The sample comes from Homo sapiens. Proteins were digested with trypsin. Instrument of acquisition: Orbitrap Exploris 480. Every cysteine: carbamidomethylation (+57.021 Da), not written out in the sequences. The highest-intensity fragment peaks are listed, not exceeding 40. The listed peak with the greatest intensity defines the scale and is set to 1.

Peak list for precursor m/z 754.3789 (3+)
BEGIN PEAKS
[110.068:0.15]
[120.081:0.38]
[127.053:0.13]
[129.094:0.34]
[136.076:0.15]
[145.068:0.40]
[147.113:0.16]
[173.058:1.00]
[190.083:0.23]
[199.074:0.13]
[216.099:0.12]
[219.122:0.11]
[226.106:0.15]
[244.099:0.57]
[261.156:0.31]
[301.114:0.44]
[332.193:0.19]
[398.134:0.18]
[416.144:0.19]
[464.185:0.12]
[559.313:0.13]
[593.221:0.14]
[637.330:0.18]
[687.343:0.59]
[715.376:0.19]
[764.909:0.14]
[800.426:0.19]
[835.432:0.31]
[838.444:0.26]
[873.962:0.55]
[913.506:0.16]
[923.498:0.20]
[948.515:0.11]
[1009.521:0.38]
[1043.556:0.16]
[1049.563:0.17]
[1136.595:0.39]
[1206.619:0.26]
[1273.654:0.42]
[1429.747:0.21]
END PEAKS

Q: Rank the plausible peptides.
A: DGAGDVAFVK(+27.99)HSTIFENLANK
Match confidence: highly likely

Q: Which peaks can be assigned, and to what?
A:
* 173.058 = b(2)
* 873.962 = y(15) 2+
* 301.114 = b(4)
* 1273.654 = y(11)
* 1136.595 = y(10)
* 1009.521 = y(18) 2+
* 120.081 = imm. F
* 835.432 = y(7)
* 261.156 = y(2)
* 838.444 = y(14) 2+
* 1429.747 = y(12)
* 923.498 = y(16) 2+
* 715.376 = y(12) 2+
* 416.144 = b(5)
* 332.193 = y(3)
* 637.330 = y(11) 2+
* 398.134 = b(5)-H2O
* 1049.563 = y(9)
* 147.113 = y(1)
* 764.909 = y(13) 2+
* 216.099 = a(3)
* 948.515 = y(8)